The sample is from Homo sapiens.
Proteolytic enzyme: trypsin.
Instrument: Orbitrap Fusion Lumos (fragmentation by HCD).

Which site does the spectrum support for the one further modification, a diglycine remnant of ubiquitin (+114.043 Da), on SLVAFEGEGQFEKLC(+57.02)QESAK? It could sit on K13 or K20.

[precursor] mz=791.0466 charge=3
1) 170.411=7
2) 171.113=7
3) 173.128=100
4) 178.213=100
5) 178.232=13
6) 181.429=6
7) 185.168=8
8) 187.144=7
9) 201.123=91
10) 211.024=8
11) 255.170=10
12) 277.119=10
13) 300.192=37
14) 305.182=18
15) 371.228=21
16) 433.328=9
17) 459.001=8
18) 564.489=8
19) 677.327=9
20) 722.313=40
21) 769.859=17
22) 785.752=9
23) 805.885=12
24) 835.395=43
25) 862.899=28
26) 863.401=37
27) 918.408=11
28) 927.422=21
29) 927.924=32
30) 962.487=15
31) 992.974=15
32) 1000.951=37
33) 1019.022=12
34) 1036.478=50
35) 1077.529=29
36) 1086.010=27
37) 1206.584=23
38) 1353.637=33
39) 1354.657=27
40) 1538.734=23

The site that agrees with y_3 at 305.182, y_6 at 722.313 and y_7 at 835.395 is K13 and not K20. The answer is K13, corresponding to SLVAFEGEGQFEK(+114.04)LC(+57.02)QESAK.

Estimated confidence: 99%
Fragment assignments: 305.18 -> y_3, 722.31 -> y_6, 835.40 -> y_7, 1077.53 -> y_8, 1206.58 -> y_9, 1353.64 -> y_10, 677.33 -> y_10^2+, 1538.73 -> y_12, 769.86 -> y_12^2+, 862.90 -> y_14^2+, 927.42 -> y_15^2+, 1000.95 -> y_16^2+, 1036.48 -> y_17^2+, 1086.01 -> y_18^2+, 201.12 -> b_2, 300.19 -> b_3, 371.23 -> b_4, 918.41 -> y_15-H2O^2+, 173.13 -> a_2, 171.11 -> int. VA, 277.12 -> int. FE, 863.40 -> y_14^2+ 13C, 927.92 -> y_15^2+ 13C